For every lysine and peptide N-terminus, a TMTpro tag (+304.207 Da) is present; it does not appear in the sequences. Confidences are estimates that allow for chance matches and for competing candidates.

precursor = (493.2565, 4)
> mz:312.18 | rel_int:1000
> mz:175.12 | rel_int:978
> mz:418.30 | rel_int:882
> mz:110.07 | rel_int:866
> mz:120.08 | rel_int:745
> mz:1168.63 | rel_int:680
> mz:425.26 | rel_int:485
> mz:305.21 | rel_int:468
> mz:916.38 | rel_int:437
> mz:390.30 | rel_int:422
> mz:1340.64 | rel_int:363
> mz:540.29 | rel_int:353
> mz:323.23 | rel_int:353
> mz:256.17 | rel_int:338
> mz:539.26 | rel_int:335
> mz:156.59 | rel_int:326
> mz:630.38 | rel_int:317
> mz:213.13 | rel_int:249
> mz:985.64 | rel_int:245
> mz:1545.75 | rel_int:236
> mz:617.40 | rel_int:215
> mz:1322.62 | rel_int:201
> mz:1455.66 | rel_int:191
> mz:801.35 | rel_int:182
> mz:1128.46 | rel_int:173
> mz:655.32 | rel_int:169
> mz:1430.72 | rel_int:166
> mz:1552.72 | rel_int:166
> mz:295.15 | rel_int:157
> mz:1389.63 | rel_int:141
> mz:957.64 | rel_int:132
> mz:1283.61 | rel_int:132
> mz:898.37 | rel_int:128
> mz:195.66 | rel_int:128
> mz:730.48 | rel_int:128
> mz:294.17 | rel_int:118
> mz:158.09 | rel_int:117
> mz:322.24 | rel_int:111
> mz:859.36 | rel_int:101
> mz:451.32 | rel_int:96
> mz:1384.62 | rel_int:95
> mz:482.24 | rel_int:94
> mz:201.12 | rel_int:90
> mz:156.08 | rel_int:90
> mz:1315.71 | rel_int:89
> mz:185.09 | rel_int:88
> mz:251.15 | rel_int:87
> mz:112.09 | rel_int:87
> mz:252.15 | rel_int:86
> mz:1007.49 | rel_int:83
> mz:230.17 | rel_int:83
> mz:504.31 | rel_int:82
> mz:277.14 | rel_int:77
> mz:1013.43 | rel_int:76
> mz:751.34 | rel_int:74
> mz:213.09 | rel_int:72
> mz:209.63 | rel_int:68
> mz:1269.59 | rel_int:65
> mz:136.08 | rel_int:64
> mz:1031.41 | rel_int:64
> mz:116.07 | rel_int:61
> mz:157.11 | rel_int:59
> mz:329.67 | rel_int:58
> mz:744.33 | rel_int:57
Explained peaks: immonium H (110.07); immonium R-NH3 (112.09); immonium F (120.08); y_2²⁺ (156.59); y_1-H2O (157.11); y_1-NH3 (158.09); y_1 (175.12); int PD-CO (185.09); int PD (213.09); y_3²⁺ (213.13); int IH (251.15); y_2-H2O (294.17); y_2-NH3 (295.15); tag ion (305.21); y_2 (312.18); a_1 (390.30); b_1 (418.30); y_3 (425.26); int ERVD[-18.0106] (482.24); y_4 (540.29); b_3 (630.38); y_5 (655.32); b_8 (1168.63); y_10 (1283.61); b_9 (1315.71); y_11-H2O (1322.62); y_11 (1340.64); b_10 (1430.72); y_12 (1455.66); b_11 (1545.75); y_13 (1552.72)
Interpretation: IPDGERVD[-18.0106]FDDIHR
ID confidence: weak
Close rivals: IPDGE[-18.0106]RVDFDDIHR (very weak)
Protein match: Troponin T, cardiac muscle (TNNT2, P45379)
Measured neutral mass: 1968.997 Da

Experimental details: Sampled organism(s): Homo sapiens. Digestion: trypsin. Instrument of acquisition: Q Exactive HF-X. The peak lists were processed by MaxQuant, which moves fragments of known charge to their 1+ m/z.